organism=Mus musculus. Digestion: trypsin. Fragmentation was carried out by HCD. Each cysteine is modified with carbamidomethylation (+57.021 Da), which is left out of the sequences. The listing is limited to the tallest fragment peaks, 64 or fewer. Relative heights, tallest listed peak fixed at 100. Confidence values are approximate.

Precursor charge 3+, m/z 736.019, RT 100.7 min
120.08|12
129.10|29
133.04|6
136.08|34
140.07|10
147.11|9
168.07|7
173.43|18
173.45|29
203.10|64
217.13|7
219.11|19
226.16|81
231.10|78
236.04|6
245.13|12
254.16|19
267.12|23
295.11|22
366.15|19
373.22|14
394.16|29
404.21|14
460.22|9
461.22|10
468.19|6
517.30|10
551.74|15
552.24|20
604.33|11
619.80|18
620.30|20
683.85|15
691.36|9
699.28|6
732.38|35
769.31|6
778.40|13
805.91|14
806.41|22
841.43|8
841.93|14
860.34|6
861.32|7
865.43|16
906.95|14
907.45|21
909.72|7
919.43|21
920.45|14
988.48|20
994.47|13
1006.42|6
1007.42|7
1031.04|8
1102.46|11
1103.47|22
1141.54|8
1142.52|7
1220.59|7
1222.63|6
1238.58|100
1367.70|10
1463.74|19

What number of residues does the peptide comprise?
Residues: 20.

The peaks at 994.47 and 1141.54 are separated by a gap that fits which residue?
The distance between the peaks is 147.07, which fits the residue mass of phenylalanine (F), 147.07.

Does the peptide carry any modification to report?
Modifications to report: none.

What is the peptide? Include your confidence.
TEYMAFPKPFESSSSLGAEK
Posterior probability: 99%

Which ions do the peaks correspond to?
imm. F at 120.08 | y1-18 at 129.10 | imm. Y at 136.08 | y1 at 147.11 | a2 at 203.10 | FP-28 internal at 217.13 | AF internal at 219.11 | PK internal at 226.16 | b2 at 231.10 | FP internal at 245.13 | YM-28 internal at 267.12 | YM internal at 295.11 | YMA internal at 366.15 | FPK internal at 373.22 | b3 at 394.16 | y4 at 404.21 | y5 at 517.30 | y6 at 604.33 | y12^2 at 619.80 | y12^2 iso1 at 620.30 | y13^2 at 683.85 | y7 at 691.36 | y14^2 at 732.38 | y8 at 778.40 | y15^2 at 805.91 | y15^2 iso1 at 806.41 | y16^2 at 841.43 | y16^2 iso1 at 841.93 | y9 at 865.43 | y17^2 at 906.95 | y17^2 iso1 at 907.45 | y18^2 at 988.48 | y10 at 994.47 | y11 at 1141.54 | y12-18 at 1220.59 | y12 at 1238.58 | y14 at 1463.74

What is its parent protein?
Pericentriolar material 1 protein (Pcm1, Q9R0L6), residues 1171 to 1190.

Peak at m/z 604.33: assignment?
The peak at m/z 604.33 is y6: the last 6 residues (SLGAEK), charge 1+.